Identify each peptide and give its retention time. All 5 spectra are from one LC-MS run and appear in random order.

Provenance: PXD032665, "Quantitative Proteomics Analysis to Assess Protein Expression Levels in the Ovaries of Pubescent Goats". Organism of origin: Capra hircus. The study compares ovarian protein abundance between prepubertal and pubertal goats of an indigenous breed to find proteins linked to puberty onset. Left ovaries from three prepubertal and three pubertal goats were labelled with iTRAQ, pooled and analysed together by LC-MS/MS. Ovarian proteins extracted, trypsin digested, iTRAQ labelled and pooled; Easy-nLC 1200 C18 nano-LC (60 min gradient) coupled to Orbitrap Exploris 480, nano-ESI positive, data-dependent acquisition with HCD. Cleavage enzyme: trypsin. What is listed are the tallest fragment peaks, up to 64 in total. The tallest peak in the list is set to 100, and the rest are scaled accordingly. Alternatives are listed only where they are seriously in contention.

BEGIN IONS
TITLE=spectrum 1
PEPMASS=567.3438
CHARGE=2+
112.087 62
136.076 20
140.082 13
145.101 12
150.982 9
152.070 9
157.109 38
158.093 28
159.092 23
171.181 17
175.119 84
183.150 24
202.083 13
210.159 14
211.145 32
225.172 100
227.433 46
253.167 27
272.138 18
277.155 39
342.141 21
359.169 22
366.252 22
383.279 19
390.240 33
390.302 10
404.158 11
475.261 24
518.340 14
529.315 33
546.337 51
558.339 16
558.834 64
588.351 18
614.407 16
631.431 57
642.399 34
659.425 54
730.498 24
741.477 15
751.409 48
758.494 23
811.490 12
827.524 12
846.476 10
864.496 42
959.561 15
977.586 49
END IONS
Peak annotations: 112.087 = immonium R-NH3, 136.076 = immonium Y, 157.109 = y1-H2O, 158.093 = y1-NH3, 175.119 = y1, 202.083 = internal SN, 253.167 = b2-NH3, 272.138 = y2-NH3, 277.155 = internal IY, 359.169 = y3-NH3, 366.252 = b3-NH3, 383.279 = b3, 390.240 = internal LIY, 475.261 = y4, 529.315 = b4-NH3, 546.337 = b4, 558.339 = precursor-H2O^2, 558.834 = precursor-NH3^2, 588.351 = y5, 631.431 = a5, 642.399 = b5-NH3, 659.425 = b5, 730.498 = a6, 741.477 = b6-NH3, 751.409 = y6, 758.494 = b6, 827.524 = b7-H2O, 846.476 = y7-H2O, 864.496 = y7, 959.561 = b8, 977.586 = y8
Match: RLIYLVSNR, probability 99%
Eluted at 56.2 min

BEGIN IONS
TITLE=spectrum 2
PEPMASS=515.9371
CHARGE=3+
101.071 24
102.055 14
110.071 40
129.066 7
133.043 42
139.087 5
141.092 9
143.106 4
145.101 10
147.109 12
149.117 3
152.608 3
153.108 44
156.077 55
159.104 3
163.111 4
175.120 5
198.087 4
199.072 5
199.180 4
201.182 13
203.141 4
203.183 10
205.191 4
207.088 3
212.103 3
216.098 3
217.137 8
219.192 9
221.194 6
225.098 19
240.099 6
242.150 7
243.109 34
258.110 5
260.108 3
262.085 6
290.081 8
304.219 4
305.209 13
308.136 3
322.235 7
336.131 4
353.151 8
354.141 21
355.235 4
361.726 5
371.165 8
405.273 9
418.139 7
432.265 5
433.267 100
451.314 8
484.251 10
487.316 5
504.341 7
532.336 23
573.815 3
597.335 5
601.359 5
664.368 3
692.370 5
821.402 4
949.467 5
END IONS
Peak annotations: 101.071 = immonium Q, 102.055 = immonium E, 110.071 = immonium H, 133.043 = immonium C(cam), 156.077 = y1, 198.087 = internal QS-H2O, 216.098 = internal QS, 225.098 = y2-H2O, 242.150 = internal QL, 243.109 = y2, 260.108 = internal VC[+57.0215], 262.085 = internal C[+57.0215]E-CO, 290.081 = internal C[+57.0215]E, 353.151 = y3-H2O, 354.141 = y3-NH3, 355.235 = internal QLI, 371.165 = y3, 405.273 = a1, 418.139 = internal C[+57.0215]EQ, 433.267 = b1, 484.251 = y4, 504.341 = a2, 532.336 = b2, 597.335 = y5, 664.368 = a3, 692.370 = b3, 821.402 = b4, 949.467 = b5
Match: [+304.2054]-QVC[+57.0215]EQLIQSH, probability 99%
Eluted at 33.6 min

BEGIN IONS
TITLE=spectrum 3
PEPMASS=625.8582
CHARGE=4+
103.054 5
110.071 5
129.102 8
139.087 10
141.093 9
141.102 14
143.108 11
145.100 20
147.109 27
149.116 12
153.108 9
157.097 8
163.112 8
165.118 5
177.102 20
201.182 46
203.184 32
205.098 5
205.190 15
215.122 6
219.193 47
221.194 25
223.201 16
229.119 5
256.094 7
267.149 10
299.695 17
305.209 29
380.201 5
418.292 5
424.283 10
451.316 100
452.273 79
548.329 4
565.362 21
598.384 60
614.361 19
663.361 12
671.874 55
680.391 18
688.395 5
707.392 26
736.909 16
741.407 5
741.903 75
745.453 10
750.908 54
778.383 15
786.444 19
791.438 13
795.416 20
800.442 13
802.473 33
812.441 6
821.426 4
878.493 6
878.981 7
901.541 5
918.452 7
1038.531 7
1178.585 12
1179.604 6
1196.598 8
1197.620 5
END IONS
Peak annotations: 129.102 = internal VG-CO, 157.097 = internal VG, 177.102 = internal GF-CO, 205.098 = internal GF, 229.119 = internal IN[+0.9840], 299.695 = y2^2, 305.209 = whole tag, 424.283 = a1, 451.316 = y1, 548.329 = internal DK[+304.2054], 565.362 = b2, 598.384 = y2, 614.361 = b5^2, 663.361 = b3-NH3, 671.874 = b6^2, 680.391 = b3, 707.392 = b7^2, 741.903 = b8-H2O^2, 745.453 = y3, 750.908 = b8^2, 778.383 = b4-NH3, 791.438 = b9-H2O^2, 795.416 = b4, 800.442 = b9^2, 802.473 = y4, 878.493 = b11^2, 901.541 = y5
Match: [+304.2054]-FIN[+0.9840]DK[+304.2054]DASVVGFFK[+304.2054], probability 99%
Eluted at 51.9 min

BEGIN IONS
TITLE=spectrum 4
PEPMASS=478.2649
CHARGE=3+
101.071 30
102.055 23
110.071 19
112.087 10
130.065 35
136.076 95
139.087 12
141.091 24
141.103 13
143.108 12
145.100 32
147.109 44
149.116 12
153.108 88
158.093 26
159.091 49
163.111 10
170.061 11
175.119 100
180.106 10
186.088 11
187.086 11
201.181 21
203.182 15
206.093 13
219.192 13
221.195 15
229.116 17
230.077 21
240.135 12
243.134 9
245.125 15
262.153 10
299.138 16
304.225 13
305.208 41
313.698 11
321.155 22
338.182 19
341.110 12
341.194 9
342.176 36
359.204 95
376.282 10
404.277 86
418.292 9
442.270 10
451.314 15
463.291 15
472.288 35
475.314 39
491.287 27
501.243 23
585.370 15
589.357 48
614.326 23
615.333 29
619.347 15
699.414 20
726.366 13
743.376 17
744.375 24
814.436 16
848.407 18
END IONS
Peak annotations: 101.071 = immonium Q, 112.087 = immonium R-NH3, 158.093 = y1-NH3, 159.091 = immonium W, 175.119 = y1, 180.106 = y3^2, 245.125 = y2-NH3, 262.153 = y2, 341.194 = y3-H2O, 342.176 = y3-NH3, 359.204 = y3, 463.291 = a1, 472.288 = y4, 491.287 = b1, 585.370 = y5, 619.347 = b2, 699.414 = y6, 814.436 = y7, 848.407 = b4
Match: [+304.2054]-WQN[+0.9840]NLLPSR, probability 90%; alternatively [+304.2054]-WQNN[+0.9840]LLPSR, probability 10%
Positional isomers that this scan does not fully resolve.
Eluted at 41.3 min

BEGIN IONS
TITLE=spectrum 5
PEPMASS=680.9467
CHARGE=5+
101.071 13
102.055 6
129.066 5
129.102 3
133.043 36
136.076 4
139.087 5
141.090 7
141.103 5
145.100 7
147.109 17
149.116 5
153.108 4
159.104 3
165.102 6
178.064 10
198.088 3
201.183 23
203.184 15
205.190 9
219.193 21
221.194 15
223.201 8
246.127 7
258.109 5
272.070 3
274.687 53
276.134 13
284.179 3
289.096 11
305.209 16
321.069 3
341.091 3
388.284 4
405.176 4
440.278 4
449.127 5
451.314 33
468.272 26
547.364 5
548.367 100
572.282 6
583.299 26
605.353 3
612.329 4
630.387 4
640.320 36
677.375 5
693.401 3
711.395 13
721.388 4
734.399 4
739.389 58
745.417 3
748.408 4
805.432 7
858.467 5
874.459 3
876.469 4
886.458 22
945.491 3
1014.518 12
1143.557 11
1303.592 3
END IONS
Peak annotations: 101.071 = immonium Q, 102.055 = immonium E, 129.066 = internal GA, 133.043 = immonium C(cam), 136.076 = immonium Y, 258.109 = internal QE, 274.687 = y2^2, 276.134 = internal FQ, 289.096 = internal C[+57.0215]Q, 305.209 = whole tag, 321.069 = internal C[+57.0215]C[+57.0215], 405.176 = internal FQE, 440.278 = a1, 449.127 = internal C[+57.0215]C[+57.0215]Q, 451.314 = y1, 468.272 = b1, 548.367 = y2, 583.299 = b2, 605.353 = internal DK[+304.2054]G, 612.329 = a3, 640.320 = b3, 677.375 = internal EDK[+304.2054], 711.395 = a4, 721.388 = internal K[+304.2054]GAC[+57.0215], 734.399 = internal EDK[+304.2054]G, 739.389 = b4, 748.408 = internal AEDK[+304.2054], 858.467 = a5, 886.458 = b5, 1014.518 = b6, 1143.557 = b7, 1303.592 = b8
Match: [+304.2054]-YN[+0.9840]GVFQEC[+57.0215]C[+57.0215]QAEDK[+304.2054]GAC[+57.0215]LLPK[+304.2054], probability 99%
Eluted at 43.5 min